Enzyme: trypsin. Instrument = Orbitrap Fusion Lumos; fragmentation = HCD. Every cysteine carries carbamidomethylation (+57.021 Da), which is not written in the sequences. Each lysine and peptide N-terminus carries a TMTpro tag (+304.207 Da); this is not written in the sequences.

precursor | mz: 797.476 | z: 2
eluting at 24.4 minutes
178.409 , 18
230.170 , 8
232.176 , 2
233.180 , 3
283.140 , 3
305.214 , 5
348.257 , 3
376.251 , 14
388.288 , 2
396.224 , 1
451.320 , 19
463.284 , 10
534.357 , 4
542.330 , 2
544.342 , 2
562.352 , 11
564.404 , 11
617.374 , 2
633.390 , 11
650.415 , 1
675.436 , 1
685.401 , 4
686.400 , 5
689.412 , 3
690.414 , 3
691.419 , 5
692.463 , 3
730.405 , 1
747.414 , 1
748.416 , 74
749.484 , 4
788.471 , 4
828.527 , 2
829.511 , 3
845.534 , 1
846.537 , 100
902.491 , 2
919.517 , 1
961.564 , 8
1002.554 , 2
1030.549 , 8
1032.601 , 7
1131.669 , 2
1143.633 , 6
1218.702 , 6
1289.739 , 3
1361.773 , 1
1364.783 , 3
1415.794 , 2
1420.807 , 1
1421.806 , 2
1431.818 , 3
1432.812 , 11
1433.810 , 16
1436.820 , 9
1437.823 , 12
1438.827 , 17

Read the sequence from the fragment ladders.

Precursor m/z = 797.476, charge = 2+, neutral mass = 1592.937 Da.

y ions read from the C-terminal end; the starting point is water plus a proton (19.018):
y1 451.320: +432.302 = K(+304.21)
y2 564.404: +113.084 = L/I
y3 692.463: +128.059 = Q
y4 749.484: +57.021 = G
y5 846.537: +97.053 = P
y6 961.564: +115.027 = D
y7 1032.601: +71.037 = A
y8 1131.669: +99.068 = V
y9 1218.702: +87.033 = S
From the final y ion to the full peptide (MH+): 375.24 = A with the terminal +304.21

b ladder, starting at 1.007 for a proton, read from the N-terminus:
b1 376.251: +375.244 = A with the terminal +304.21
b2 463.284: +87.033 = S
b3 562.352: +99.068 = V
b4 633.390: +71.038 = A
b5 748.416: +115.026 = D
b7 902.491: +154.075 = a gap (could be G + P, in either order)
b8 1030.549: +128.058 = Q
b9 1143.633: +113.084 = L/I
Step from the last b ion to MH+ less water: 432.30 = K(+304.21)

The match is ASVADPGQLK (calculated mass 1592.938 Da). These steps cannot tell L from I.

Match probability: 0.99
What each peak is:
| m/z | ion |
|---|---|
| 451.320 | y1+ |
| 564.404 | y2+ |
| 692.463 | y3+ |
| 749.484 | y4+ |
| 846.537 | y5+ |
| 961.564 | y6+ |
| 1032.601 | y7+ |
| 1131.669 | y8+ |
| 1218.702 | y9+ |
| 376.251 | b1+ |
| 463.284 | b2+ |
| 562.352 | b3+ |
| 633.390 | b4+ |
| 748.416 | b5+ |
| 902.491 | b7+ |
| 1030.549 | b8+ |
| 1143.633 | b9+ |
| 675.436 | y3-NH3+ |
| 829.511 | y5-NH3+ |
| 544.342 | b3-H2O+ |
| 730.405 | b5-H2O+ |
| 348.257 | a1+ |
| 534.357 | a3+ |
| 1002.554 | a8+ |
| 788.471 | parent-H2O++ |
| 283.140 | internal PGQ |
| 396.224 | internal PGQL |
| 305.214 | cleaved tag |